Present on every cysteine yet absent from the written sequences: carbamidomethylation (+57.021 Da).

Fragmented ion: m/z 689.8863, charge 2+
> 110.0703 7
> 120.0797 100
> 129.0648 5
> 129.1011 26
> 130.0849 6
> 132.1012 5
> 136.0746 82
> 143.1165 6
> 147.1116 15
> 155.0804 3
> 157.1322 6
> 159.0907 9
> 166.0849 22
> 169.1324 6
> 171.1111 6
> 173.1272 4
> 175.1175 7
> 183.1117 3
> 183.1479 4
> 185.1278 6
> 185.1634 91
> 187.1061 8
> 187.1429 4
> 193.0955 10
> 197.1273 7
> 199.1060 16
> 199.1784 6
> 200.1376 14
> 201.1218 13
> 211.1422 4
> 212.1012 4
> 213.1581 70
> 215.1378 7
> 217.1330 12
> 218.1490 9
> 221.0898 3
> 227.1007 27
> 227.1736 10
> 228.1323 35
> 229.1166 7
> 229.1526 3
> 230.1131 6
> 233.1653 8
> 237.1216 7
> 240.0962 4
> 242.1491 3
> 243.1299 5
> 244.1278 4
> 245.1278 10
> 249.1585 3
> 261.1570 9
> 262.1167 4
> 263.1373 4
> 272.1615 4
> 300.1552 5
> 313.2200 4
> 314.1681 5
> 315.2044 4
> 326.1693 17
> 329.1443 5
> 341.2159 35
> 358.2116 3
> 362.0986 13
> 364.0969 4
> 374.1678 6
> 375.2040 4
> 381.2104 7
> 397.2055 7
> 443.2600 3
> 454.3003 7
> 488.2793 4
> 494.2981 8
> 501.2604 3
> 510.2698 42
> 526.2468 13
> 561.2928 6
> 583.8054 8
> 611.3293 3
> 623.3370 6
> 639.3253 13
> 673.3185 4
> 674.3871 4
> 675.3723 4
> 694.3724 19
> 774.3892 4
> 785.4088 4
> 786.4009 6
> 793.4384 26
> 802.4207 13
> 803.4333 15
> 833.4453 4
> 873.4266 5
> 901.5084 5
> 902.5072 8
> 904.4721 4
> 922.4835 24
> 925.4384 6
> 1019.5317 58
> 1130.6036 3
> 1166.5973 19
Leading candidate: VIFPEVAELYAK
Confidence in the match: firm
Modifications: none
Theoretical neutral mass: 1377.7544 Da
Error: +2.6 ppm
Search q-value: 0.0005
Ions assigned:
- 147.1116: y1
- 218.1490: y2
- 381.2104: y3
- 494.2981: y4
- 623.3370: y5
- 694.3724: y6
- 793.4384: y7
- 922.4835: y8
- 1019.5317: y9
- 510.2698: y9++
- 1166.5973: y10
- 583.8054: y10++
- 213.1581: b2
- 129.1011: y1-H2O
- 130.0849: y1-NH3
- 200.1376: y2-H2O
- 201.1218: y2-NH3
- 904.4721: y8-H2O
- 501.2604: y9-H2O++
- 185.1634: a2
- 143.1165: internal-VA-CO
- 171.1111: internal-VA
- 199.1060: internal-PE-CO
- 215.1378: internal-EL-CO
- 217.1330: internal-FP-CO
- 227.1007: internal-PE
- 229.1166: internal-EV
- 233.1653: internal-IF-CO
- 243.1299: internal-EL
- 245.1278: internal-FP
- 261.1570: internal-IF
- 300.1552: internal-EVA
- 314.1681: internal-AEL
- 326.1693: internal-PEV
- 358.2116: internal-IFP
- 374.1678: internal-FPE
- 397.2055: internal-PEVA
- 526.2468: internal-PEVAE
- 639.3253: internal-PEVAEL
- 120.0797: immonium F
- 136.0746: immonium Y

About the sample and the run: The sample: organism: human gut metagenome; material: feces (ex vivo cultured gut microbiota). Proteolysis was carried out with trypsin. MS instrument: Orbitrap Exploris 480 | fragmentation: HCD.